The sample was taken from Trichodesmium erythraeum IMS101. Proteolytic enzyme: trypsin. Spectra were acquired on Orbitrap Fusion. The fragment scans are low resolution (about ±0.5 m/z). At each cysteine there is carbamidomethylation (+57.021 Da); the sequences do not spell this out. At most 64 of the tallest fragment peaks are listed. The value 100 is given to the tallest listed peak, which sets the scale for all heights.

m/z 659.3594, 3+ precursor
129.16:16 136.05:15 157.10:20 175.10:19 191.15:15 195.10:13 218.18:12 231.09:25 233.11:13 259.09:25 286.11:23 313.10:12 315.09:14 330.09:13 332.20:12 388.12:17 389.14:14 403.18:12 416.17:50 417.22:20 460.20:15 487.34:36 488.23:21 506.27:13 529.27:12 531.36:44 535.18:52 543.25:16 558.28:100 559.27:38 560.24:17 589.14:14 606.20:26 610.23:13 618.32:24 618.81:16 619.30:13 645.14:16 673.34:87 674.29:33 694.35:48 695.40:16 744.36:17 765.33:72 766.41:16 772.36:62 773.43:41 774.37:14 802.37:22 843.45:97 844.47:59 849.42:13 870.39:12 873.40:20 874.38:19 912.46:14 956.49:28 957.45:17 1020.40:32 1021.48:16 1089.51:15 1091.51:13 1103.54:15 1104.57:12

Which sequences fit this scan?
IKEMATQAFLAVDAAGLAR - confident

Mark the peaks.
y1 at 175.10; y4 at 416.17; y5 at 487.34; y6 at 558.28; y7 at 673.34; y8 at 772.36; y9 at 843.45; y10 at 956.49; y11 at 1103.54; b7 at 802.37; b8 at 873.40; b9 at 1020.40; y1-H2O at 157.10; y6 M+1 at 559.27; y9 M+1 at 844.47; y10 M+1 at 957.45; b9 M+1 at 1021.48; y11 M+1 at 1104.57

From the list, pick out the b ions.
b7, b8 and b9.

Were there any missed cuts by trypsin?
Number missed: 1, directly after K2.

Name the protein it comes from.
D-alanine--D-alanine ligase (ddl, Q10X06), residues 291 to 309.

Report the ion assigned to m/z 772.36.
m/z 772.36 corresponds to y8, i.e. the last 8 residues (VDAAGLAR), charge 1+.